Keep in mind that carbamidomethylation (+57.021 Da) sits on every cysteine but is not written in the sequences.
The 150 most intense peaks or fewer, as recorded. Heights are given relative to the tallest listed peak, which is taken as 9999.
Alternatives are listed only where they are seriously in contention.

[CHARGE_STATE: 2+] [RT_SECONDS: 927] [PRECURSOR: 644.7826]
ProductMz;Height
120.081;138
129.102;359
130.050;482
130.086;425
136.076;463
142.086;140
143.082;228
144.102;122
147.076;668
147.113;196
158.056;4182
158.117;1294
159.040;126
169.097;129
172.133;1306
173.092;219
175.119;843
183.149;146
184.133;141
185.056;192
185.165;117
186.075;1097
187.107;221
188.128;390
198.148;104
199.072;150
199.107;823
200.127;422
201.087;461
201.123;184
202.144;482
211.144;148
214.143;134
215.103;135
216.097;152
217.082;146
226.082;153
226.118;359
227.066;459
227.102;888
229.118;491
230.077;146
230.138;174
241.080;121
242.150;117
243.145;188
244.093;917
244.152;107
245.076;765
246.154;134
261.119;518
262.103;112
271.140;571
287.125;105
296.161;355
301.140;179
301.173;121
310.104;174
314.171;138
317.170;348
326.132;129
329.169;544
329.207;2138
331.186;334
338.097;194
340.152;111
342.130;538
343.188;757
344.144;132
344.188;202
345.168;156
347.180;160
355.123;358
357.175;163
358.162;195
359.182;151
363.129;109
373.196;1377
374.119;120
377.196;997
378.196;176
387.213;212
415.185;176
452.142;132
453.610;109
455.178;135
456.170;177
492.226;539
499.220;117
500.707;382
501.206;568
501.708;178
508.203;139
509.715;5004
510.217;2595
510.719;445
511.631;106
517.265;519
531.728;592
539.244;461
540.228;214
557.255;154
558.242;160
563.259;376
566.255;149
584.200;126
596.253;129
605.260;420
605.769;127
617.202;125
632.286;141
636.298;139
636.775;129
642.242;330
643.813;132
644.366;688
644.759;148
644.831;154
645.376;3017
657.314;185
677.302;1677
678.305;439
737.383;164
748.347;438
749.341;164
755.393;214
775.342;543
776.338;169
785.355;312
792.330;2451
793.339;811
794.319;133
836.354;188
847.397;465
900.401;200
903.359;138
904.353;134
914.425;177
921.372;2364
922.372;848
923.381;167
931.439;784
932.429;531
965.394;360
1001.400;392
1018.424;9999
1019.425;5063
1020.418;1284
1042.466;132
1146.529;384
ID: (+43.01)-NIPEDNADMAR (confidence 99%)
Formula: C50H81N17O21S
Calculated mass: 1287.5514 Da
Mass error: -0.6 ppm
Order taken from the database: none
Identified fragments: 175.12 is y1; 246.15 is y2; 377.20 is y3; 492.23 is y4; 563.26 is y5; 677.30 is y6; 792.33 is y7; 921.37 is y8; 1018.42 is y9; 509.72 is y9^2; 566.26 is y10^2; 158.06 is b1; 271.14 is b2; 903.36 is y8-H2O; 1001.40 is y9-NH3; 500.71 is y9-H2O^2; 501.21 is y9-NH3^2; 557.26 is y10-H2O^2; 243.15 is a2; 183.15 is int IP-CO; 199.11 is int PE-CO; 211.14 is int IP; 217.08 is int ED-CO; 227.07 is int ED-H2O; 227.10 is int PE; 230.08 is int DN; 245.08 is int ED; 342.13 is int PED; 456.17 is int PEDN; 378.20 is y3 M+1; 501.71 is y9-NH3^2 M+1; 510.22 is y9^2 M+1; 510.72 is y9^2 M+2; 678.31 is y6 M+1; 793.34 is y7 M+1; 922.37 is y8 M+1; 923.38 is y8 M+2; 1019.43 is y9 M+1

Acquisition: Sampled organism(s): Homo sapiens. Conditions of this sample: run type: fraction series; strain: HEK293; material: cells; fraction: 03. Cleavage enzyme: trypsin. The fragmentation method was HCD.